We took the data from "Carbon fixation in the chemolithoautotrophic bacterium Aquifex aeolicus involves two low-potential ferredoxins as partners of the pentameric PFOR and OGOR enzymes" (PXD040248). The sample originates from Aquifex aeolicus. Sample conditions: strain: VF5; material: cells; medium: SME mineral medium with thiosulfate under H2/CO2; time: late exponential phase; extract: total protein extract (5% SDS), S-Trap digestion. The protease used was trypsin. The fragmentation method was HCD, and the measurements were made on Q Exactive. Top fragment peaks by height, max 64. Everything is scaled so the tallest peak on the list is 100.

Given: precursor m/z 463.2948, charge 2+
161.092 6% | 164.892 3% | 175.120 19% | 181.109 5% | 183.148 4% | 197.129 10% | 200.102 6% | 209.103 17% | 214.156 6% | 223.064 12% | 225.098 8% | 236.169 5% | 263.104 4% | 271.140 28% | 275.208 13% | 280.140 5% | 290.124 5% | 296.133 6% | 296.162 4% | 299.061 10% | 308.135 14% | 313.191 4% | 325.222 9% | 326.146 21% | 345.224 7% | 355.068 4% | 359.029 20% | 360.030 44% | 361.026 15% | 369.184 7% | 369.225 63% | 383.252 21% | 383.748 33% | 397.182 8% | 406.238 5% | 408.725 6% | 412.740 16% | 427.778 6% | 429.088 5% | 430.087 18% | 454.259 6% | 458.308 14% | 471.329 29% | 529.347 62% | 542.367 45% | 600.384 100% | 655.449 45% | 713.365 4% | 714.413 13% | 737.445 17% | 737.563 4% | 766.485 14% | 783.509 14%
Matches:
1. AAQIAPVKK (prob. 99%)
PTMs: none; Chemical formula: C42H76N12O11; Mass error: -0.7 ppm; Share of listed intensity explained: 28%; Source protein: N(4)-bis(aminopropyl)spermidine synthase (bpsA, O67635); Residues: 306-314; Organism: Aquifex aeolicus; Precursor neutral mass: 924.575 Da; Residues the ladder does not order: P6-V7
Peak annotations:
  275.208 y2
  471.329 y4
  236.169 y4 2+
  542.367 y5
  655.449 y6
  783.509 y7
  427.778 y8 2+
  271.140 b3
  766.485 y7-NH3
  383.748 y7-NH3 2+
  325.222 int(PVK)
Apparently also in the isolation window: TSHAAIVAR (2+, m/z 463.26): y1 175.120, b3 326.146, y3 345.224, b4 397.182, y4 458.308, y5 529.347, y6 600.384, y7 737.445